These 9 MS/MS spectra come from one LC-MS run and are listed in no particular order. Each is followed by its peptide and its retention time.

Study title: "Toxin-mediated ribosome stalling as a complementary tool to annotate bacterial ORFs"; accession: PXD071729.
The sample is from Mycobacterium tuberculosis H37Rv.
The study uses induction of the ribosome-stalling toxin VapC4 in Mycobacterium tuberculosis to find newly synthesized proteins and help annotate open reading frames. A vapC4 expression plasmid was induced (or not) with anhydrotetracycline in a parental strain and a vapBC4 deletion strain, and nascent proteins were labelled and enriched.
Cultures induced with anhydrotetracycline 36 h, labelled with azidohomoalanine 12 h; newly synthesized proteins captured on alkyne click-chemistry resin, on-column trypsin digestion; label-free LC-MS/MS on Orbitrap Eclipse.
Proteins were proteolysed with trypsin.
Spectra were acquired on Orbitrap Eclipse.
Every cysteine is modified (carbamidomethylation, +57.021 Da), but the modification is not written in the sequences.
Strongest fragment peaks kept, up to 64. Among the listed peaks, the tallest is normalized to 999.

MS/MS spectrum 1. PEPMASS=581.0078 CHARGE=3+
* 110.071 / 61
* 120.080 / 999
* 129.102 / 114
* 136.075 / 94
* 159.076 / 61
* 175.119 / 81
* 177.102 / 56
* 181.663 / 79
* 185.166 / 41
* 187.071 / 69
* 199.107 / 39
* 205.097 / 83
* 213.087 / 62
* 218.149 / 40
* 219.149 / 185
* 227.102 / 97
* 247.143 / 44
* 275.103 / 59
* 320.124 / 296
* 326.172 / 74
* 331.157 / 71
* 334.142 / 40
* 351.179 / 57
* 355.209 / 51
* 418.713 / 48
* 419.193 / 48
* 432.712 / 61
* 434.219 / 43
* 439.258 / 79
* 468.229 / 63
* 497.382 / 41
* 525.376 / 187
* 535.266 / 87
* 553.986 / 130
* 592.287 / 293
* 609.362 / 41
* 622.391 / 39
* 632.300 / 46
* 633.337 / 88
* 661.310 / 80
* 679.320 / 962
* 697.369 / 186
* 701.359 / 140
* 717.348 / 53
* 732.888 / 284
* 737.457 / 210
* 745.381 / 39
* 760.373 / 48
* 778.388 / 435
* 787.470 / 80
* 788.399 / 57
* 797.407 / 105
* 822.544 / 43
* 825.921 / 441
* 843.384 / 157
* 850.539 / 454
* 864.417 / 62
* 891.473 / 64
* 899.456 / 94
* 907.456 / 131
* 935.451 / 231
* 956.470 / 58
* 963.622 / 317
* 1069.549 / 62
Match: KILGIPDLLVSGTCVR
Certainty: 99%
Runners-up: -
Peak annotations: 175.119 y1+, 326.172 internal IPD, 331.157 y6-H2O++, 434.219 y3+, 439.258 internal IPDL, 497.382 a5+, 525.376 b5+, 535.266 y4+, 592.287 y5+, 661.310 y6-H2O+, 679.320 y6+, 737.457 b7+, 760.373 y7-H2O+, 778.388 y7+, 822.544 a8+, 850.539 b8+, 891.473 y8+, 963.622 b9+
Retention time: 100.5 min

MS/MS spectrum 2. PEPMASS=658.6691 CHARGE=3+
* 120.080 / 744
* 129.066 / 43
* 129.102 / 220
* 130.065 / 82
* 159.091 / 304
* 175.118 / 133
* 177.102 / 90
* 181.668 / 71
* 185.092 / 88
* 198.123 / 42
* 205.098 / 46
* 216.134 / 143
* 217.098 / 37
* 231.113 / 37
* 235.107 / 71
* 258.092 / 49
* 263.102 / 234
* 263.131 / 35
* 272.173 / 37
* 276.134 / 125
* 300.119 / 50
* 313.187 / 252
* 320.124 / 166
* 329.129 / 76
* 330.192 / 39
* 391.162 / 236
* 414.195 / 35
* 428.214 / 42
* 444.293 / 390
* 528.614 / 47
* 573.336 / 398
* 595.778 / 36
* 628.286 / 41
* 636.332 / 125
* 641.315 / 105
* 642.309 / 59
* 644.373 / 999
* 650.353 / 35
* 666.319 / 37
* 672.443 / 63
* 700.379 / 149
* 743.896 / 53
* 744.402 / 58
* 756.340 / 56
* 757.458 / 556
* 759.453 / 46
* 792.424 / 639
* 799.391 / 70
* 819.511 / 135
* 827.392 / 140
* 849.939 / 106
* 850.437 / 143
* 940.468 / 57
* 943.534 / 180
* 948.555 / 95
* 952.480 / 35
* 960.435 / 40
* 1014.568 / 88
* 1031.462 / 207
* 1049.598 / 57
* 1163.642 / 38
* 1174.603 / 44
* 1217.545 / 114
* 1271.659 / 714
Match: AGFDPSKPCAWLAEGLVR
Certainty: 99%
Runners-up: -
Peak annotations: 120.080 imm F, 129.066 b2+, 159.091 imm W, 175.118 y1+, 177.102 internal GF-CO, 185.092 internal PS, 198.123 internal SK-H2O, 205.098 internal GF, 216.134 internal SK, 235.107 internal FD-CO, 258.092 internal PC, 263.102 internal FD, 276.134 b3+, 300.119 internal DPS, 313.187 internal PSK, 320.124 internal GFD, 329.129 internal PCA, 391.162 b4+, 428.214 internal DPSK, 444.293 y4+, 573.336 y5+, 636.332 y11++, 644.373 y6+, 700.379 y12++, 743.896 y13++, 744.402 y13++ iso1, 757.458 y7+, 792.424 y14++, 849.939 y15++, 850.437 y15++ iso1, 943.534 y8+, 960.435 b9+, 1014.568 y9+, 1031.462 b10+, 1174.603 y10+, 1217.545 b11+, 1271.659 y11+
Retention time: 100.1 min

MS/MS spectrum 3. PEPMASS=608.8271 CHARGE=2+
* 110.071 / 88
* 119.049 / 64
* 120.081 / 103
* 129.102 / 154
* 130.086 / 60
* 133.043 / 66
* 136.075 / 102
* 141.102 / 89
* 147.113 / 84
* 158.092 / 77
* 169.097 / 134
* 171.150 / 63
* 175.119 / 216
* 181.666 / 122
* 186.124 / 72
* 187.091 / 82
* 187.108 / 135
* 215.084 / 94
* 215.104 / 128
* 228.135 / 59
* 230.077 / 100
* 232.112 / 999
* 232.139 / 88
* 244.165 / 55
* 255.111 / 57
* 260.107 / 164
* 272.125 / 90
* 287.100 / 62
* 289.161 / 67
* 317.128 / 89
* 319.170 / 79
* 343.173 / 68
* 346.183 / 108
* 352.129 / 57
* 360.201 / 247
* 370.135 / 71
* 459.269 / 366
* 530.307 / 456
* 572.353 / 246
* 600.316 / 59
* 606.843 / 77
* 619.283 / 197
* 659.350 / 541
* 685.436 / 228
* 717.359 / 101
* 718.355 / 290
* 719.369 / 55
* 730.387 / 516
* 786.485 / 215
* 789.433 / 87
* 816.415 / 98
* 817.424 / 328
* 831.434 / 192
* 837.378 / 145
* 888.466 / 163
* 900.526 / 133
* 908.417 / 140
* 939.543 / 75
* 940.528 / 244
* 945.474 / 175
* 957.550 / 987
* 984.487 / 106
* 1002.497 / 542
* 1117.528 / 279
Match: CVGNTLLLNGR
Certainty: 99%
Runners-up: -
Peak annotations: 133.043 a1+, 158.092 y1-NH3+, 175.119 y1+, 232.112 a2+, 232.139 y2+, 260.107 b2+, 317.128 b3+, 346.183 y3+, 459.269 y4+, 572.353 y5+, 600.316 precursor-NH3++, 685.436 y6+, 786.485 y7+, 900.526 y8+, 939.543 y9-H2O+, 940.528 y9-NH3+, 957.550 y9+
Probable co-eluting peptide: AREFDVVVAGGQESMTK [z=3] - 147.113 y1+, 619.283 b5+, 718.355 b6+, 817.424 b7+, 837.378 y8+, 908.417 y9+
Retention time: 66.5 min

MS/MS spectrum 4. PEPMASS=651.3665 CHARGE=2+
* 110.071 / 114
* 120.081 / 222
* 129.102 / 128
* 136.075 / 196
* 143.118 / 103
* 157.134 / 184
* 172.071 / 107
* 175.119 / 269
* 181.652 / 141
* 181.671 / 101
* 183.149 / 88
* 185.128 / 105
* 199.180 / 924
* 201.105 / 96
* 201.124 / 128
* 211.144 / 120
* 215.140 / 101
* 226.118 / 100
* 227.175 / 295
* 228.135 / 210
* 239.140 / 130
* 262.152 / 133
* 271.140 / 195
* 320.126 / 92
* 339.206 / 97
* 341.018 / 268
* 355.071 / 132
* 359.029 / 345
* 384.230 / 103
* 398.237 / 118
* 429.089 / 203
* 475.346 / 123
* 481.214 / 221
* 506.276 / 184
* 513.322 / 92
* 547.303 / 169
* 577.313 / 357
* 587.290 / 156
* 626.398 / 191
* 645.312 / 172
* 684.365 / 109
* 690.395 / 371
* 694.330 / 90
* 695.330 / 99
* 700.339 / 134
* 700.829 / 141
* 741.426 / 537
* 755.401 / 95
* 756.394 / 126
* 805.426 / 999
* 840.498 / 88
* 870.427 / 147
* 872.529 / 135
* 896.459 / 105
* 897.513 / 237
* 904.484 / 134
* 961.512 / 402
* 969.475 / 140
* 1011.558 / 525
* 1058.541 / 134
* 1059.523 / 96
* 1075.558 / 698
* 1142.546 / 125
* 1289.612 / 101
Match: LINGVDLAAM[+15.9949]LR
Certainty: 99%
Runners-up: -
Peak annotations: 175.119 y1+, 199.180 a2+, 227.175 b2+, 271.140 internal NGV, 398.237 b4+, 506.276 y4+, 577.313 y5+, 626.398 y6-CH4SO+, 690.395 y6+, 741.426 y7-CH4SO+, 805.426 y7+, 840.498 y8-CH4SO+, 897.513 y9-CH4SO+, 904.484 y8+, 961.512 y9+, 1011.558 y10-CH4SO+, 1058.541 y10-NH3+, 1075.558 y10+
Retention time: 91.4 min

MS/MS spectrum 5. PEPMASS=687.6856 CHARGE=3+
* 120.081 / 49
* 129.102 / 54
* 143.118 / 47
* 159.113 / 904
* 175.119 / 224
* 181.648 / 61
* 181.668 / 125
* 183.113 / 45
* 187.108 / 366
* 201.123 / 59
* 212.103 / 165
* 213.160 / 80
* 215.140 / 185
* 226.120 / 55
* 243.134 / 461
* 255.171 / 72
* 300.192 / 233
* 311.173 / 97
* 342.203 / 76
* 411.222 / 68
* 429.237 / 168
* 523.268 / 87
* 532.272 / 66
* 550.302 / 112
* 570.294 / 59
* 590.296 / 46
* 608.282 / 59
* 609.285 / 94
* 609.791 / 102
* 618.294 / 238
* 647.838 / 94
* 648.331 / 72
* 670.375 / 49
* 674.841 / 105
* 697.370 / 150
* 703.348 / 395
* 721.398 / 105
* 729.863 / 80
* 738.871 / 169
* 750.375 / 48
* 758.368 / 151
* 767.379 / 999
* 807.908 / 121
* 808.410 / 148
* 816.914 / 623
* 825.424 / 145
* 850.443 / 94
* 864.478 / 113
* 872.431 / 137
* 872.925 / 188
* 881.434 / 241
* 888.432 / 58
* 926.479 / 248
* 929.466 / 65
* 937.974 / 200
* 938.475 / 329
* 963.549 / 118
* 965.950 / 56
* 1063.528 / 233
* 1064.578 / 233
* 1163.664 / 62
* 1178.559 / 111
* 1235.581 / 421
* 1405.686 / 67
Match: SVLEVGAGIGDHTQFFLDR
Certainty: 99%
Runners-up: -
Peak annotations: 120.081 imm F, 159.113 a2+, 175.119 y1+, 187.108 b2+, 213.160 internal VL, 215.140 internal LE-CO, 243.134 internal LE, 300.192 b3+, 342.203 internal VLE, 411.222 b4-H2O+, 429.237 b4+, 523.268 y8-H2O++, 532.272 y8++, 550.302 y4+, 609.285 y10-H2O++, 609.791 y10-H2O++ iso1, 618.294 y10++, 674.841 y11++, 697.370 y5+, 703.348 y12++, 729.863 y13-H2O++, 738.871 y13++, 758.368 y14-H2O++, 767.379 y14++, 807.908 y15-H2O++, 808.410 y6-NH3+, 816.914 y15++, 825.424 y6+, 872.431 y16-H2O++, 872.925 y16-NH3++, 881.434 y16++, 926.479 y7+, 929.466 y17-NH3++, 937.974 y17++, 938.475 y17++ iso1, 1063.528 y8+, 1178.559 y9+, 1235.581 y10+, 1405.686 y12+
Retention time: 97.4 min

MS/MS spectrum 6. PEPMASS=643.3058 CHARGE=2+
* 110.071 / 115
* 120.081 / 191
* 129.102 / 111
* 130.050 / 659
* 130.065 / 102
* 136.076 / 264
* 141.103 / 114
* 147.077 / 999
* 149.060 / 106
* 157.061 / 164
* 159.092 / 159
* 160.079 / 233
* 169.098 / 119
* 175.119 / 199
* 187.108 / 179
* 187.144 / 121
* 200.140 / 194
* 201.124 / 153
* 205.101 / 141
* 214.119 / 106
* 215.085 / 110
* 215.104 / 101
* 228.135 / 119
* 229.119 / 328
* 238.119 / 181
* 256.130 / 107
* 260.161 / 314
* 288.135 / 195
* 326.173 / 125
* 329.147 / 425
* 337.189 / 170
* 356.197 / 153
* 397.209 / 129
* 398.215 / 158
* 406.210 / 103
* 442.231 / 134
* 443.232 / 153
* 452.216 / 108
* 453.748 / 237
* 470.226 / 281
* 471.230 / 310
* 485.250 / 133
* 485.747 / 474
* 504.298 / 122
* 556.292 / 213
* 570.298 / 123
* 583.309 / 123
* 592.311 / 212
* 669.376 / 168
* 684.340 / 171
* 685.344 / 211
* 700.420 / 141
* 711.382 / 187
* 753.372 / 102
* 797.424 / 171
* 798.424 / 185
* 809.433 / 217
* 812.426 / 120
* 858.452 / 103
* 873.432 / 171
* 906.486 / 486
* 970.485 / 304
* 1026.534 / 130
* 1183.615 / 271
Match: EWPGM[+15.9949]LAFYR
Certainty: 99%
Runners-up: -
Peak annotations: 120.081 imm F, 136.076 imm Y, 159.092 imm W, 175.119 y1+, 288.135 a2+, 453.748 y8-CH4SO++, 485.250 y3+, 485.747 y8++, 556.292 y4+, 669.376 y5+, 809.433 y7-CH4SO+, 873.432 y7+, 906.486 y8-CH4SO+, 970.485 y8+
Retention time: 93.5 min

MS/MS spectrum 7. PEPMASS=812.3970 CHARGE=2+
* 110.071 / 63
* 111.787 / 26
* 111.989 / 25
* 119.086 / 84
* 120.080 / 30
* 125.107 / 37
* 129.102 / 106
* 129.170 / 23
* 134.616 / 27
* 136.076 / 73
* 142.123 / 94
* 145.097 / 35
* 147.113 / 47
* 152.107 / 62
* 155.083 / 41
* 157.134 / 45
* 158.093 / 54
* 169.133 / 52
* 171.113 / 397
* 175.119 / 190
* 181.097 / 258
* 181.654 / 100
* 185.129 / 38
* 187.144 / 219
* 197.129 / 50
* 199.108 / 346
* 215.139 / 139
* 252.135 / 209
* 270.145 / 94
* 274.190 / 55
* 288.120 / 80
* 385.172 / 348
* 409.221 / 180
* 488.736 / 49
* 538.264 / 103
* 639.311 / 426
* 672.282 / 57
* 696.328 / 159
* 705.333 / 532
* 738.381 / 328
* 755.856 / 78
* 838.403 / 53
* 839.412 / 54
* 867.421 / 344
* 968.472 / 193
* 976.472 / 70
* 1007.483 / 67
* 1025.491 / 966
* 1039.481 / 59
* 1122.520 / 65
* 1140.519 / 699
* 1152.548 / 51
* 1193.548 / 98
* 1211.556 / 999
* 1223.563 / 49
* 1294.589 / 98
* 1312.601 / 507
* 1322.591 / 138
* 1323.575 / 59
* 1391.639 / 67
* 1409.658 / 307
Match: LTPTADGTEVTESFR
Certainty: 99%
Runners-up: -
Peak annotations: 120.080 imm F, 158.093 y1-NH3+, 171.113 internal TP-CO, 175.119 y1+, 181.097 internal TP-H2O, 187.144 a2+, 197.129 b2-H2O+, 199.108 internal TP, 215.139 b2+, 252.135 internal PTA-H2O, 270.145 internal PTA, 288.120 internal TAD, 385.172 internal PTAD, 409.221 y3+, 538.264 y4+, 639.311 y5+, 696.328 y13-H2O++, 705.333 y13++, 738.381 y6+, 755.856 y14++, 867.421 y7+, 968.472 y8+, 1007.483 y9-H2O+, 1025.491 y9+, 1122.520 y10-H2O+, 1140.519 y10+, 1193.548 y11-H2O+, 1211.556 y11+, 1294.589 y12-H2O+, 1312.601 y12+, 1391.639 y13-H2O+, 1409.658 y13+
Retention time: 67.6 min

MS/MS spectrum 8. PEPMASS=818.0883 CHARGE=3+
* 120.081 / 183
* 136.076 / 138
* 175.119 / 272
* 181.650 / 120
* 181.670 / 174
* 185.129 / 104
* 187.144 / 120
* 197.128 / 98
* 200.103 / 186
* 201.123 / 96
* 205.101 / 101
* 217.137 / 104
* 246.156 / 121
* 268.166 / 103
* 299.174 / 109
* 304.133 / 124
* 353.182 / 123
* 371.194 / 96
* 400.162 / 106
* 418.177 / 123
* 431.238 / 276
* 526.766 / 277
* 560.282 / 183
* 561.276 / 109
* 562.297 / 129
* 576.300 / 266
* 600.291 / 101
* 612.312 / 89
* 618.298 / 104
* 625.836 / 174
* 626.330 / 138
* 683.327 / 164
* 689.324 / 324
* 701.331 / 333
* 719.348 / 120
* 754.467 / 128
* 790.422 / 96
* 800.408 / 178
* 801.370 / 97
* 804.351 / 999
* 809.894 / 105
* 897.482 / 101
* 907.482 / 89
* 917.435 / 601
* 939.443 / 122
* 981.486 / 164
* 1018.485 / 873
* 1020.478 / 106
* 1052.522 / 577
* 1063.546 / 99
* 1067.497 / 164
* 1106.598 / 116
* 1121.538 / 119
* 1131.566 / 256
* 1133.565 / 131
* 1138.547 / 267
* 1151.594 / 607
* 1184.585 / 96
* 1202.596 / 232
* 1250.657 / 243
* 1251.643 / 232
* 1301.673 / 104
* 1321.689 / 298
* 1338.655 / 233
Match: TMALVAEHGAAVVALTIDEEGQAR
Certainty: 99%
Runners-up: -
Peak annotations: 175.119 y1+, 185.129 internal AL, 200.103 internal QA, 205.101 a2+, 246.156 y2+, 299.174 internal GAAV, 304.133 b3+, 431.238 y4+, 526.766 b11++, 560.282 y5+, 576.300 b12++, 625.836 b13++, 689.324 y6+, 804.351 y7+, 917.435 y8+, 981.486 b10+, 1018.485 y9+, 1052.522 b11+, 1131.566 y10+, 1133.565 b12-H2O+, 1151.594 b12+, 1184.585 y11-H2O+, 1202.596 y11+, 1250.657 b13+, 1301.673 y12+, 1321.689 b14+
Retention time: 101.1 min

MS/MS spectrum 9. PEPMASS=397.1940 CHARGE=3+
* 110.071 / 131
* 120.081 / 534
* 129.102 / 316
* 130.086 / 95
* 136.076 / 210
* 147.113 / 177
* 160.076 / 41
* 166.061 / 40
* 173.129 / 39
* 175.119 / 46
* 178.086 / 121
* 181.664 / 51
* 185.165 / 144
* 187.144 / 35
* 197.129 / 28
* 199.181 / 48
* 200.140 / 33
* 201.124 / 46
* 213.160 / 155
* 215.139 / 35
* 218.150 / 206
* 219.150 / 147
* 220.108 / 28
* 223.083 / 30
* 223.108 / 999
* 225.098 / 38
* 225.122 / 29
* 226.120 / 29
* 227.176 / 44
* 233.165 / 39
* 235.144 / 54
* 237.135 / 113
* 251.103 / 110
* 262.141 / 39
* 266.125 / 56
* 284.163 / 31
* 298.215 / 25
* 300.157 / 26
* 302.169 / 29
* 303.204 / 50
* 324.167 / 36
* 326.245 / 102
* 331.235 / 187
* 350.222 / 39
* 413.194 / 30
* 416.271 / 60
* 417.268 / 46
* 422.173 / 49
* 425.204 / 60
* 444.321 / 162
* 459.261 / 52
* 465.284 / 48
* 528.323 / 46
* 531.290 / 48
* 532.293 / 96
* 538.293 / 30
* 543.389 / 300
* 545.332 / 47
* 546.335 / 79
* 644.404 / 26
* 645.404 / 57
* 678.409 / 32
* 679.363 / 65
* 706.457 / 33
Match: GAHFIELCDK
Certainty: 98%
Runners-up: -
Peak annotations: 110.071 imm H, 120.081 imm F, 129.102 y1-H2O+, 130.086 y1-NH3+, 147.113 y1+, 262.141 y2+, 266.125 b3+, 413.194 b4+, 422.173 y3+
Retention time: 60.5 min